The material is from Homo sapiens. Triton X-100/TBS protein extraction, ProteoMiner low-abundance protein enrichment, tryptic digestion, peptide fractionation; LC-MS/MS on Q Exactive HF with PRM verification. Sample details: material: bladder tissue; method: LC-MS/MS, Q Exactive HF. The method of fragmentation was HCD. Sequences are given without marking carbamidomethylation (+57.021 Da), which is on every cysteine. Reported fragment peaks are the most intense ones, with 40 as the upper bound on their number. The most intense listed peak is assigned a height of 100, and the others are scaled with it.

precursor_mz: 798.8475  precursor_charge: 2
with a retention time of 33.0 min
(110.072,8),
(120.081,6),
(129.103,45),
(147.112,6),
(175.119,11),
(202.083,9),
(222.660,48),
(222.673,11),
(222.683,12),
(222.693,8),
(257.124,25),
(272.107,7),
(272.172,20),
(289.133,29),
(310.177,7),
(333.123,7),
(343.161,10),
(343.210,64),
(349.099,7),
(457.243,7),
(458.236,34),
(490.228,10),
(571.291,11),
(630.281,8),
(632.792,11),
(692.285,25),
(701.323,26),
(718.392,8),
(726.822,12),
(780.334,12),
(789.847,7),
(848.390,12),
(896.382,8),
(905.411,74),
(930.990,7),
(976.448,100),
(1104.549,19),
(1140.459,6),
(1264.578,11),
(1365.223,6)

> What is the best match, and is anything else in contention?
GSGMCKAGFAGDDAPR (confidence 99%)

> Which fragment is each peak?
120.081 -> imm. F | 175.119 -> y1+ | 202.083 -> b3+ | 272.172 -> y2+ | 289.133 -> internal CK | 333.123 -> b4+ | 343.210 -> y3+ | 349.099 -> internal GMC | 458.236 -> y4+ | 630.281 -> y6+ | 632.792 -> y12++ | 692.285 -> b7+ | 701.323 -> y7+ | 726.822 -> y14++ | 789.847 -> precursor-H2O++ | 848.390 -> y8+ | 896.382 -> b9+ | 905.411 -> y9+ | 976.448 -> y10+ | 1104.549 -> y11+ | 1264.578 -> y12+

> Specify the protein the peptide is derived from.
Actin, cytoplasmic 2 (ACTG1, P63261), residues 13 to 28 (shared; other genes: 5).

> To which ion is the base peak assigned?
Ion y10+ is the peak at m/z 976.448: the last 10 residues (AGFAGDDAPR), charge 1+.

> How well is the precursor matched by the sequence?
That is an error of -1.0 ppm, since the calculated m/z is 798.8483.